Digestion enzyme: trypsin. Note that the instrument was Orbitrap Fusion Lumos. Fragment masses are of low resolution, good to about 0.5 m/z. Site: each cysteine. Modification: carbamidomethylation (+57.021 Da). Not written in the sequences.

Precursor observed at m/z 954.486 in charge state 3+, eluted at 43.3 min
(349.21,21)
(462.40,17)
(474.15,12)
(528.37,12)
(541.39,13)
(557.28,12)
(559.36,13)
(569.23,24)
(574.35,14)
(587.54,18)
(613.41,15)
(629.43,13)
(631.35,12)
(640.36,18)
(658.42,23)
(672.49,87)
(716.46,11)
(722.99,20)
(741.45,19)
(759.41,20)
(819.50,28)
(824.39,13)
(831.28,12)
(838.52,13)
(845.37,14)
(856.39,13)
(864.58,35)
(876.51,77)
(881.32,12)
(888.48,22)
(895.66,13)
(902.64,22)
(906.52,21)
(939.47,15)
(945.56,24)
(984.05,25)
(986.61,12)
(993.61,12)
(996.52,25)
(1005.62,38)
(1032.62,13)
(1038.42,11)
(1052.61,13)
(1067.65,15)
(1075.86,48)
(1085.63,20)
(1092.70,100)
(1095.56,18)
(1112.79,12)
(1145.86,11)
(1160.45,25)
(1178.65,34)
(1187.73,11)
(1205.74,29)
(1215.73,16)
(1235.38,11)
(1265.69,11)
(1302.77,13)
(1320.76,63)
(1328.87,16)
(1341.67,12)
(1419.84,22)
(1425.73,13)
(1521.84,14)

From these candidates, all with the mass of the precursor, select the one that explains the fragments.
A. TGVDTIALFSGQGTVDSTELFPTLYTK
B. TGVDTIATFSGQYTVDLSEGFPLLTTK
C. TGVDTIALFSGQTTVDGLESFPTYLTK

TGVDTIATFSGQYTVDLSEGFPLLTTK, choice B.

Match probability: 0.99
What each peak is: 349.21 [y3], 462.40 [y4], 672.49 [y6], 819.50 [y7], 876.51 [y8], 1005.62 [y9], 1092.70 [y10], 1205.74 [y11], 1320.76 [y12], 1419.84 [y13], 658.42 [b7], 759.41 [b8], 1178.65 [b12], 1341.67 [b13], 1095.56 [b21++], 1187.73 [y11-H2O], 640.36 [b7-H2O], 741.45 [b8-H2O], 888.48 [b9-H2O], 1032.62 [b11-H2O], 559.36 [a6], 906.52 [b9 or y16++], 993.61 [b10 or b19++], 1302.77 [y24++ or y12-H2O]